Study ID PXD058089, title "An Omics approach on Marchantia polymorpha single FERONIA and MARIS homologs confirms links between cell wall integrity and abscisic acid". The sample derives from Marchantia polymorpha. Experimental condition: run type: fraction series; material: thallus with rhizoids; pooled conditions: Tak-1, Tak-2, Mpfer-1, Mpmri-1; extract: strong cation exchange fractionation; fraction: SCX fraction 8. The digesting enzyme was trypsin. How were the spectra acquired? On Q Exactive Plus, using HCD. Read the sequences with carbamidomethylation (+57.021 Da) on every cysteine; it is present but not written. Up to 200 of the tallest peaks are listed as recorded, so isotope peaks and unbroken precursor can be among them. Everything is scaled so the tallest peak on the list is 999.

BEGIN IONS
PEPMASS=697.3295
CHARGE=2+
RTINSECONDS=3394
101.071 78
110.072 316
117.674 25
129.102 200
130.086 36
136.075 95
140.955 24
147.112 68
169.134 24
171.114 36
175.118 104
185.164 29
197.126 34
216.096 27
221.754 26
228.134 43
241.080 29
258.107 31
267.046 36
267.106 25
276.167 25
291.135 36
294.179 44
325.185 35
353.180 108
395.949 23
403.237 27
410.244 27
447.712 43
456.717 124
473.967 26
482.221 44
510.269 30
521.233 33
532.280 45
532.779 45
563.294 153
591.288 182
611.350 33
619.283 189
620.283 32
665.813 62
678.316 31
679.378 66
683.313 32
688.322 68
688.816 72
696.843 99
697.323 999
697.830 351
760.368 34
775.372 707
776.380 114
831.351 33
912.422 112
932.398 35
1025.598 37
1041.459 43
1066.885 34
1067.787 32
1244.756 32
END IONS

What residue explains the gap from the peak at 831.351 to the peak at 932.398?
A gap of 101.047 fits threonine (T), residue mass 101.048.

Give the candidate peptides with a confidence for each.
(pyro)-QLQEHPDTWTR (confidence 0.99)

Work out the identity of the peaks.
101.071 immonium Q; 110.072 immonium H; 175.118 y1; 197.126 a2; 258.107 QE internal; 267.106 EH internal; 276.167 y2; 325.185 a3; 353.180 b3; 447.712 y7-H2O²⁺; 456.717 y7²⁺; 482.221 b4; 521.233 y8²⁺; 563.294 y4; 591.288 a5; 619.283 b5; 620.283 b5+i; 678.316 y5; 688.322 prec-H2O²⁺; 688.816 prec-NH3²⁺; 697.323 prec²⁺; 697.830 prec²⁺+i; 775.372 y6; 776.380 y6+i; 831.351 b7; 912.422 y7; 932.398 b8; 1041.459 y8

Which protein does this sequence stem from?
Importin N-terminal domain-containing protein (AXG93_613s1000, A0A176VM12), residues 42 to 52 (shared; other genes: 1).